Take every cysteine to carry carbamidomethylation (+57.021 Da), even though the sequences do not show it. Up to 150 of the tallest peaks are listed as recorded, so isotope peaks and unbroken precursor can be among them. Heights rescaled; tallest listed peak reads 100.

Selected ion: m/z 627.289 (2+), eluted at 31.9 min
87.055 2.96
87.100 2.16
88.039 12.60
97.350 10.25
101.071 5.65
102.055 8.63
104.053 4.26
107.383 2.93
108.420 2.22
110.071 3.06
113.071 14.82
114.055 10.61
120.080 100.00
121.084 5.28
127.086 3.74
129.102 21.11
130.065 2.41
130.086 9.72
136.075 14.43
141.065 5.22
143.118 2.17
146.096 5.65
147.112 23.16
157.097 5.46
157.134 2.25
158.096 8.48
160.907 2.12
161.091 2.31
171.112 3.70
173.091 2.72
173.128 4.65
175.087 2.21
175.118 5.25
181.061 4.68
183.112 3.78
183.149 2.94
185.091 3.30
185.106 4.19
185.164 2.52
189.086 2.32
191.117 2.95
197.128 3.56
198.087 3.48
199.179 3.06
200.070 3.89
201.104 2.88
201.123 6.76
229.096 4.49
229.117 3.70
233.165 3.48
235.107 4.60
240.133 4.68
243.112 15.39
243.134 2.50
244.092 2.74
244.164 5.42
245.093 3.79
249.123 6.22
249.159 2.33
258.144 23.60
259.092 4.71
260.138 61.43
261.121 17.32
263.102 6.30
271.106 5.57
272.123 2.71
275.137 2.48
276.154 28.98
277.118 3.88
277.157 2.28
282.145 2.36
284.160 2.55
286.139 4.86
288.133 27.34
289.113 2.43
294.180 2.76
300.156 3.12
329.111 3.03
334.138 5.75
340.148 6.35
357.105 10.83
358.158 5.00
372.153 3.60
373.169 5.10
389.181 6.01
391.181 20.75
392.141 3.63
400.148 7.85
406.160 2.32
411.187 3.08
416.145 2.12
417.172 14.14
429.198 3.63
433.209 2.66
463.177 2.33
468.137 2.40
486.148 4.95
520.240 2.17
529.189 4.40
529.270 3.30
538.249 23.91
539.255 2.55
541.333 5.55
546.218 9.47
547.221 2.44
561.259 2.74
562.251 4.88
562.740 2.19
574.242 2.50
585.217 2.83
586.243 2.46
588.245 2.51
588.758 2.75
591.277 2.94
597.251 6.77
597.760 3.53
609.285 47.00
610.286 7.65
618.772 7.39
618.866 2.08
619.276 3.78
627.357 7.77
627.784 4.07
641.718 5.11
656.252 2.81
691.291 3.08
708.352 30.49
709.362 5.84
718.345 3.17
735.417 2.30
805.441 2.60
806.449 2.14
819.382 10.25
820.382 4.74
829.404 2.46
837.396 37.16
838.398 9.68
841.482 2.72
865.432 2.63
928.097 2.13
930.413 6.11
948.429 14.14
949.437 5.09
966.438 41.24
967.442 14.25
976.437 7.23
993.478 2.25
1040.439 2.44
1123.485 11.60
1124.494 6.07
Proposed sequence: [Delta:H(2)C(2)]-NFEEVAFDEK
Certainty: high
Other candidates: none in contention
Monoisotopic mass: 1252.5612 Da | Share of listed intensity explained: 67% | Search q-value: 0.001 | Protein: Protein disulfide-isomerase (P4HB, A0A8C0RUF5) | Taxon: Canis lupus | Stretches of unproven order: none
Fragment annotation: 87.055 imm(N), 88.039 imm(D), 102.055 imm(E), 113.071 a1, 120.080 imm(F), 121.084 imm(F)+i, 129.102 y1-H2O, 130.086 y1-NH3, 141.065 b1, 143.118 VA-CO internal, 147.112 y1, 171.112 VA internal, 201.123 EV-CO internal, 229.117 EV internal, 235.107 FD-CO internal, 249.123 FE-CO internal, 258.144 y2-H2O, 259.092 EE internal, 260.138 a2, 263.102 FD internal, 271.106 b2-NH3, 276.154 y2, 277.118 FE internal, 277.157 y2+i, 282.145 EVA-H2O internal, 288.133 b2, 300.156 EVA internal, 334.138 AFD internal, 340.148 EEV-H2O internal, 358.158 EEV internal, 373.169 y3-H2O, 389.181 a3, 391.181 y3, 392.141 FDE internal, 400.148 b3-NH3, 406.160 FEE internal, 417.172 b3, 429.198 EEVA internal, 433.209 VAFD internal, 463.177 AFDE internal, 520.240 y4-H2O, 529.189 b4-NH3, 538.249 y4, 539.255 y4+i, 546.218 b4, 547.221 b4+i, 591.277 y5-H2O, 609.285 y5, 610.286 y5+i, 618.772 prec-NH3(2+), 619.276 prec-NH3(2+)+i, 708.352 y6, 709.362 y6+i, 819.382 y7-H2O, 820.382 y7-H2O+i, 837.396 y7, 838.398 y7+i, 948.429 y8-H2O, 949.437 y8-H2O+i, 966.438 y8, 967.442 y8+i

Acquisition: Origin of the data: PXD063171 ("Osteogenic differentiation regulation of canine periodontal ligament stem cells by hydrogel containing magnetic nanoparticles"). Sample source (organism): Canis lupus lupus. Proteins extracted in urea/TEAB with protease inhibitor (EasyPep kit), reduced with TCEP, alkylated with iodoacetamide, digested 3 h, cleaned up, dried and resuspended in 0.1% formic acid; analysed on a Q Exactive. Conditions of this sample: material: periodontal ligament stem cells. Proteolysis was carried out with trypsin. Recorded on Q Exactive.